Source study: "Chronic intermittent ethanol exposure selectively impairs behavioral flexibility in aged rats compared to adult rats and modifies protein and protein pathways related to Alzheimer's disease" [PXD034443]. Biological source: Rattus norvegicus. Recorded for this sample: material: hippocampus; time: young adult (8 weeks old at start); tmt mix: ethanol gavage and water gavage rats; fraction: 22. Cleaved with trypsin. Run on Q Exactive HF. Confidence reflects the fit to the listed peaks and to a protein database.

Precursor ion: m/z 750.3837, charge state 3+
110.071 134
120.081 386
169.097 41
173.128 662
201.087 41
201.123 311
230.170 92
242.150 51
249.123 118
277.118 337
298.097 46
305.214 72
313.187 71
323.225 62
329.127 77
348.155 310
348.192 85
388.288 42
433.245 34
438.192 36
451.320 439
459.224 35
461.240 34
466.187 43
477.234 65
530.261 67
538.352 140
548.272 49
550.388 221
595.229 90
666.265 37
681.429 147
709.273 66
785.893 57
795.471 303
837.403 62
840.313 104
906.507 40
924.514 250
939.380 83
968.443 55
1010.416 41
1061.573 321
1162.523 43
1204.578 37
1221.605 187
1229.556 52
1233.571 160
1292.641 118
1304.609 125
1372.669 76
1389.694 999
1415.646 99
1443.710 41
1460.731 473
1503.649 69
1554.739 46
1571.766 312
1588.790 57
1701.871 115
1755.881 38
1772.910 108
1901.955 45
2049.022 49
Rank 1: TVFEALQAPAC(cam)HENMVK(tmtpro) - almost certain
Formula: C92[13C]7H158N24[15N]2O29S2 | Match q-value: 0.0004 | From protein: AP-2 complex subunit alpha (Ap2a1, A0A8I6A4J2) | Position in protein: 517-533 | Residues the ladder does not order: T1-V2
Fragment annotation: immonium H at 110.071, immonium F at 120.081, int(AP) at 169.097, a2 at 173.128, int(EA) at 201.087, b2 at 201.123, int(LQ) at 242.150, int(FE-CO) at 249.123, int(FE) at 277.118, int(C(cam)H) at 298.097, whole tag at 305.214, int(ALQ) at 313.187, int(PAC(cam)) at 329.127, int(FEA) at 348.155, b3 at 348.192, y1 at 451.320, b4-H2O at 459.224, int(FEAL) at 461.240, int(PAC(cam)H) at 466.187, b4 at 477.234, b5-H2O at 530.261, b5 at 548.272, y2 at 550.388, int(PAC(cam)HE) at 595.229, y3 at 681.429, int(PAC(cam)HEN) at 709.273, y11-H2O++ at 785.893, y4 at 795.471, y5-H2O at 906.507, y5 at 924.514, y6 at 1061.573, y7-NH3 at 1204.578, y7 at 1221.605, y8 at 1292.641, y9-NH3 at 1372.669, y9 at 1389.694, y10-NH3 at 1443.710, y10 at 1460.731, y11-NH3 at 1571.766, y11 at 1588.790, y12 at 1701.871, y13-NH3 at 1755.881, y13 at 1772.910, y14 at 1901.955, y15 at 2049.022